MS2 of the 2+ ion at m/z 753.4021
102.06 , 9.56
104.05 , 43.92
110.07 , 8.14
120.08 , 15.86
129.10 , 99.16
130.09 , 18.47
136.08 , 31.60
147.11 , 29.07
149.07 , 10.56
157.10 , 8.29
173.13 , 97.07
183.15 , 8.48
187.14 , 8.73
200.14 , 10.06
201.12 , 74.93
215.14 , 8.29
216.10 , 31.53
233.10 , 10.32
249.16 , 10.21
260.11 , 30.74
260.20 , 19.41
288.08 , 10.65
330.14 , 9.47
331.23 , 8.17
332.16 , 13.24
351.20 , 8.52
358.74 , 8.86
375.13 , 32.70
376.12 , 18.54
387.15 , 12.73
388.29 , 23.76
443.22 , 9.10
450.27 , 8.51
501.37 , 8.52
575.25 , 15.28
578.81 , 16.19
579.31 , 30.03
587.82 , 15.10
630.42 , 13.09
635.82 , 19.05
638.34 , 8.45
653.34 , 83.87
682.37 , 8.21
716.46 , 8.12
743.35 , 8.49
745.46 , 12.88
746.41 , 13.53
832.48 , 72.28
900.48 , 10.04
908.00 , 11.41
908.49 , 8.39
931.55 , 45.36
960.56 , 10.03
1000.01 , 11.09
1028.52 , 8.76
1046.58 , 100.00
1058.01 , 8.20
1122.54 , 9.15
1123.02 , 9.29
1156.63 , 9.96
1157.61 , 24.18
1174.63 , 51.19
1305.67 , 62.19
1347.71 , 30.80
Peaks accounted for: {"147.11": "y(1)", "260.20": "y(2)", "388.29": "y(3)", "501.37": "y(4)", "630.42": "y(5)", "745.46": "y(6)", "832.48": "y(7)", "931.55": "y(8)", "1046.58": "y(9)", "1174.63": "y(10)", "587.82": "y(10)²⁺", "1305.67": "y(11)", "653.34": "y(11)²⁺", "201.12": "b(2)", "332.16": "b(3)", "575.25": "b(5)", "129.10": "y(1)-H2O", "130.09": "y(1)-NH3", "1156.63": "y(10)-H2O", "1157.61": "y(10)-NH3", "578.81": "y(10)-H2O²⁺", "579.31": "y(10)-NH3²⁺", "743.35": "b(7)-H2O", "173.13": "a(2)", "260.11": "MQ internal", "375.13": "MQD internal", "102.06": "immonium E", "104.05": "immonium M"}
Best hit: SIMQDVSDEIKLK (firm, 99%)
Elemental formula: C64H112N16O23S; Theoretical neutral mass: 1504.7807 Da; Precursor mass error: +5.9 ppm; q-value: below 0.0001; From protein: HEAT repeat protein (MMP1033, Q6LYF8); Taxon: Methanococcus maripaludis; Observed mass: 1504.790 Da

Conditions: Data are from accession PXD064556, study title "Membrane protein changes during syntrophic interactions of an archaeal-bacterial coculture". The study's record names Nitratidesulfovibrio vulgaris str. Hildenborough and Methanococcus maripaludis S2. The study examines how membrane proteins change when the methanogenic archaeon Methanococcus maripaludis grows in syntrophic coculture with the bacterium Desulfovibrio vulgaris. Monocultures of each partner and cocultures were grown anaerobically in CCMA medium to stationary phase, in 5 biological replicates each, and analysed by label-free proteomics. The sample: treatment: monoculture; material: whole cells; medium: CCMA medium, anaerobic, 37 °C; time: stationary phase. Protease for the digest: trypsin. Spectra were acquired by HCD fragmentation; the instrument was Orbitrap Exploris 480.